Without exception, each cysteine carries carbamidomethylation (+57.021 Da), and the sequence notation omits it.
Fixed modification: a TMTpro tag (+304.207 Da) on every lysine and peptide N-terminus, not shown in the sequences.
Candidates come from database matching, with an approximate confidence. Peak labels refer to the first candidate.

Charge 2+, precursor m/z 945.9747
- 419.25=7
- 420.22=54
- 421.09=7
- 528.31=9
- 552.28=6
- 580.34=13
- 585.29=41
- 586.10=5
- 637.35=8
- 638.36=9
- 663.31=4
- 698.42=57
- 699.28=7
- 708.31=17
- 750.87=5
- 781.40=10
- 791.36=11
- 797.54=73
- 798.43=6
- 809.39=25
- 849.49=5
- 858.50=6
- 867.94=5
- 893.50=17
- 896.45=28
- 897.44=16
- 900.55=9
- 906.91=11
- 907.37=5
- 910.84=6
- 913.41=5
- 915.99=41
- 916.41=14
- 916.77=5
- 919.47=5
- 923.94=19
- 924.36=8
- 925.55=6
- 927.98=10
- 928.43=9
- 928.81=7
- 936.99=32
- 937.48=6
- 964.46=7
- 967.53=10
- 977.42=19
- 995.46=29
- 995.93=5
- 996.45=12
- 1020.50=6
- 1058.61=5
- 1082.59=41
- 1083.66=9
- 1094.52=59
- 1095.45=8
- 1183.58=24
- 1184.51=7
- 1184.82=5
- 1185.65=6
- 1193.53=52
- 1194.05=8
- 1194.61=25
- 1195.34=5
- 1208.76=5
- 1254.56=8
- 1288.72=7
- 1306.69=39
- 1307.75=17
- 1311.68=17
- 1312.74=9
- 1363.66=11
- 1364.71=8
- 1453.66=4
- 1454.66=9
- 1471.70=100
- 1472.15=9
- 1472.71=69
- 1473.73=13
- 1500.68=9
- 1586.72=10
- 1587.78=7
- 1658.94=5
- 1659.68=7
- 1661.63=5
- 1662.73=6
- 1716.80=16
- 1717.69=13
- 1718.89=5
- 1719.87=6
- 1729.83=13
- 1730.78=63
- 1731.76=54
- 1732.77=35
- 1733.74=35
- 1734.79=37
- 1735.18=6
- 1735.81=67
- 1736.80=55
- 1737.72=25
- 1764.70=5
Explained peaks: b1 at 420.22, b1 M+1 at 421.09, y4 at 528.31, a2 at 552.28, b2 at 580.34, y5 at 585.29, y5 M+1 at 586.10, b3 at 637.35, y6 at 698.42, y6 M+1 at 699.28, b4 at 708.31, a5 at 781.40, b5-H2O at 791.36, y7 at 797.54, y7 M+1 at 798.43, b5 at 809.39, y8 at 896.45, y8 M+1 at 897.44, precursor-H2O 2+ at 936.99, a6 at 967.53, b6-H2O at 977.42, b6 at 995.46, y9 at 1082.59, y9 M+1 at 1083.66, b7 at 1094.52, b7 M+1 at 1095.45, y10 at 1183.58, y10 M+1 at 1184.51, b8 at 1193.53, y11 at 1254.56, b9-H2O at 1288.72, b9 at 1306.69, b9 M+1 at 1307.75, y12 at 1311.68, y12 M+1 at 1312.74, b10 at 1363.66, b10 M+1 at 1364.71, y13-H2O at 1453.66, y13-NH3 at 1454.66, y13 at 1471.70, b11 at 1500.68, b12 at 1587.78, b13 at 1716.80, b13 M+1 at 1717.69
Best hit: DCGATWVVLGHSER
Match probability: 0.99
PTMs: only the fixed ones; Molecular formula: C75[13C]7H128N22[15N]2O25S; Precursor mass error: -1.6 ppm; Cleavages seen: 13 of 13; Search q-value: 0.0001; Order taken from the database: none

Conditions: Source organism: Homo sapiens. The sample: material: cultured cells; mixed conditions: mesothelioma patient-derived cell lines 7T, 8T, 13T and healthy primary control cells. Protease for the digest: trypsin. Instrument = Orbitrap Fusion Lumos; fragmentation = CID. Low-resolution MS/MS; allow 0.5 m/z on fragment masses.